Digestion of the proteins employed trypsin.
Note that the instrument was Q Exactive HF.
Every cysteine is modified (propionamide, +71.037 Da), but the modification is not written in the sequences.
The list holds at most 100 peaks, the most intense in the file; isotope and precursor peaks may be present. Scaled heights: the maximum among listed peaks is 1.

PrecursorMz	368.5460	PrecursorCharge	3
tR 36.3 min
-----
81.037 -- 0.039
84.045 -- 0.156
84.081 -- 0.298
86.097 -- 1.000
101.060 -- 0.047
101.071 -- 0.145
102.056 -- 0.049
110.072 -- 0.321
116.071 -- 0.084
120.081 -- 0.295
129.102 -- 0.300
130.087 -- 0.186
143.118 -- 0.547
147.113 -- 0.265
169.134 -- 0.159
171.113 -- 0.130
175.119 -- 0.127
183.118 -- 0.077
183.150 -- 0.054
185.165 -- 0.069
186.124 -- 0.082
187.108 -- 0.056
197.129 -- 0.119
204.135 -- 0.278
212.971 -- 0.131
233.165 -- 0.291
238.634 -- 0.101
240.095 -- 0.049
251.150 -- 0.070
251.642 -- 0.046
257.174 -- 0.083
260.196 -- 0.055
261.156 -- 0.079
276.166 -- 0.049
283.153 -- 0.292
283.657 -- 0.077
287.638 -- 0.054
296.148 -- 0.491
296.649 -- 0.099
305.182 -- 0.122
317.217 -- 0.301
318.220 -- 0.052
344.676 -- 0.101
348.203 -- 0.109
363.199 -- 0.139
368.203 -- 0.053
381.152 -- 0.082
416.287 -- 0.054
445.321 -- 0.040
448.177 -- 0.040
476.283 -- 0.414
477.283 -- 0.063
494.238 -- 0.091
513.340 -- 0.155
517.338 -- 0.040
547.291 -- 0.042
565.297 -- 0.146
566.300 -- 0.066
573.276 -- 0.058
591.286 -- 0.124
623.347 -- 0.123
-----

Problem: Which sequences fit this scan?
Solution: PLHQDPVLGK
Certainty: 0.99

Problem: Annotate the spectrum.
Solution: 86.10 -> imm L/I, 143.12 -> internal-LG-CO, 296.15 -> b5++, 110.07 -> imm H, 317.22 -> y3, 129.10 -> y1-H2O, 84.08 -> imm K-NH3, 204.14 -> y2, 147.11 -> y1, 130.09 -> y1-NH3, 169.13 -> internal-PV-CO, 84.05 -> imm Q-NH3, 513.34 -> y5, 101.07 -> imm Q, 171.11 -> internal-LG, 591.29 -> b5, 197.13 -> internal-PV, 348.20 -> b3, 344.68 -> b6++, 238.63 -> b4++, 296.65 -> b5++ 13C, 494.24 -> internal-LHQD, 257.17 -> y5++, 186.12 -> y2-H2O, 381.15 -> internal-HQD, 251.15 -> internal-LH, 573.28 -> b5-H2O, 187.11 -> y2-NH3, 183.15 -> a2, 416.29 -> y4, 287.64 -> b5-NH3++, 318.22 -> y3 13C

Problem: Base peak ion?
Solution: The peak at m/z 86.097 is the ion imm L/I, which here means the immonium ion of leucine or isoleucine.